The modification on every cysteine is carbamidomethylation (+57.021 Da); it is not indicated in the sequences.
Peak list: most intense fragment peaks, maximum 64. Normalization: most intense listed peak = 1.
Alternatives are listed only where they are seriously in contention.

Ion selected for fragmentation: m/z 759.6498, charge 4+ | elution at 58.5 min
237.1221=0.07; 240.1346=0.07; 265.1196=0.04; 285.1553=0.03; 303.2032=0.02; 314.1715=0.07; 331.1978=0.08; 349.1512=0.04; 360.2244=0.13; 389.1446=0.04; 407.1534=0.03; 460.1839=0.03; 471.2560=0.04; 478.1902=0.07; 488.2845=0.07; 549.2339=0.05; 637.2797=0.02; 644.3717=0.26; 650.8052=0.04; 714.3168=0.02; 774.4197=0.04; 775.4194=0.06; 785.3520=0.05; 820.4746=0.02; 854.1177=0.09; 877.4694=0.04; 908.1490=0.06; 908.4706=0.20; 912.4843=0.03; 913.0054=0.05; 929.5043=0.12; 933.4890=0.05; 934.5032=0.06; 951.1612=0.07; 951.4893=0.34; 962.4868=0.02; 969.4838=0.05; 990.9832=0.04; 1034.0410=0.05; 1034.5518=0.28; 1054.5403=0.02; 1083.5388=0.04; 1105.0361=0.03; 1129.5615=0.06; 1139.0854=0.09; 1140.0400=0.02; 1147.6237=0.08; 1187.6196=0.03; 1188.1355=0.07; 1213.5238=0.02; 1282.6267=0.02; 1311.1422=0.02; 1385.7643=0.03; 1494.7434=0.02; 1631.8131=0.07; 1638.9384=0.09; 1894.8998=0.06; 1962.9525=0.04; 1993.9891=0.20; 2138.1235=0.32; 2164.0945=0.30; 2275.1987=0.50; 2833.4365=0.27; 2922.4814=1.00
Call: IAEYNAVHANEANPRPFVIGLN(deam)GVQGVGK
Match probability: 0.98
Other possibilities: none
Theoretical neutral mass: 3034.5625 Da
Mass error: +2.5 ppm
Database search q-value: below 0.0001
Protein: SRP54-type proteins GTP-binding domain-containing protein (SMACR_09270, A0A8S8ZII5)
Precursor neutral mass: 3034.570 Da
Order not shown by the fragments: Y4-A6, E11-N13, P14-R15, P16-F17, G23-V24, V27-K29
Peak assignments: [(285.16, "int NAV"), (303.20, "y3"), (314.17, "b3"), (349.15, "int YNA"), (360.22, "y4"), (389.14, "int EYN-H2O"), (407.15, "int EYN"), (471.26, "y5-NH3"), (478.19, "int AEYN"), (488.28, "y5"), (644.37, "y7"), (908.15, "y26+++"), (912.48, "y10-NH3"), (929.50, "y10"), (951.16, "y27+++"), (969.48, "b9"), (1034.04, "y20++"), (1083.54, "b10"), (1139.09, "b21++"), (1187.62, "y23++"), (1385.76, "y14"), (1638.94, "y16"), (1894.90, "b17"), (1993.99, "b18"), (2138.12, "y21"), (2164.09, "b20"), (2275.20, "y22"), (2833.44, "y27-H2O"), (2922.48, "y28")]

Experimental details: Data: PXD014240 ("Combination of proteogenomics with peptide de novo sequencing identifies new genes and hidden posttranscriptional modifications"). Sample: Sordaria macrospora. Experimental condition: strain: R19027 (wild type); genotype: wild type; genome: PRJNA391581; material: mycelium; time: 7 days; medium: BMM liquid medium; method: trypsin digestion, pH 8. The peptides result from digestion with trypsin.